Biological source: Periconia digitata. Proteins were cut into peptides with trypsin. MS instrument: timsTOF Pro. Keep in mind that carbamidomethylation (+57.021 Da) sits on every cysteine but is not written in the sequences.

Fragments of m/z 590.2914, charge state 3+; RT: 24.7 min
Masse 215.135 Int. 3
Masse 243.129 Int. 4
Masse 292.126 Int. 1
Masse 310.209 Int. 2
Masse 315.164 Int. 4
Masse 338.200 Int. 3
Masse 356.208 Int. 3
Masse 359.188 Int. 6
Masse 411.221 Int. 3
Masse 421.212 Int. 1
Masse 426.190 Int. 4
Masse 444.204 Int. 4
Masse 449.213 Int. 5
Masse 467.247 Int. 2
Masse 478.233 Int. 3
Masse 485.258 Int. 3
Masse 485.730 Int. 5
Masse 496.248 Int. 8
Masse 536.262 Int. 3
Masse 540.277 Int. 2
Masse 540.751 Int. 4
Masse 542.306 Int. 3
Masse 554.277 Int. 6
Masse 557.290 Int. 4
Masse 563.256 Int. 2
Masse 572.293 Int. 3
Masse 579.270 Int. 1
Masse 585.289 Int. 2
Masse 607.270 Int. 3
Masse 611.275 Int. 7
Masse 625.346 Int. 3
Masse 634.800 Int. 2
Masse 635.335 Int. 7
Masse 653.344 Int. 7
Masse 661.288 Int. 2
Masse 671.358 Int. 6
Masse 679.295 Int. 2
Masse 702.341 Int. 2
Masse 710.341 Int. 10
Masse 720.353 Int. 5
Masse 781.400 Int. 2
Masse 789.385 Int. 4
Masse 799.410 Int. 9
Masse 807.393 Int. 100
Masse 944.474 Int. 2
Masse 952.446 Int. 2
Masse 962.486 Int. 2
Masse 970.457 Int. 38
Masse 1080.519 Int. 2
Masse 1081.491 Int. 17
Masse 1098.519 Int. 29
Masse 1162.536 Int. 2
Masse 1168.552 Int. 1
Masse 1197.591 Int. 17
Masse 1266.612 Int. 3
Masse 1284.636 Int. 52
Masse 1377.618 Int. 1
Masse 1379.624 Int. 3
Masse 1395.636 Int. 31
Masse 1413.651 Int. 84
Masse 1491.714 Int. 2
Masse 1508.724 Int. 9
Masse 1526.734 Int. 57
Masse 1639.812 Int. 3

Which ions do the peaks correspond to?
{"359.188": "y3 +PDK", "496.248": "y4 +H", "611.275": "y5 +D", "710.341": "y6 +V", "807.393": "y7 +P", "970.457": "y8 +Y", "485.730": "y8^2", "1098.519": "y9 +Q", "1197.591": "y10 +V", "1284.636": "y11 +S", "1413.651": "y12 +E", "1526.734": "y13 +I", "1639.812": "y14 +L", "243.129": "b2 +EL", "485.258": "b4 +IE", "572.293": "b5 +S", "671.358": "b6 +V", "799.410": "b7 +Q", "962.486": "b8 +Y", "478.233": "y4-H2O", "789.385": "y7-H2O", "952.446": "y8-H2O", "1080.519": "y9-H2O", "1081.491": "y9-NH3", "540.751": "y9-H2O^2", "1266.612": "y11-H2O", "1395.636": "y12-H2O", "1508.724": "y13-H2O", "338.200": "b3-H2O", "467.247": "b4-H2O", "554.277": "b5-H2O", "653.344": "b6-H2O", "781.400": "b7-H2O", "944.474": "b8-H2O", "215.135": "a2", "292.126": "int QY", "315.164": "int SVQ", "444.204": "int ESVQ", "449.213": "int PVDH", "661.288": "int PVDHPD"}

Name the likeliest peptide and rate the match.
ELIESVQYPVDHPDK
Conf.: 0.99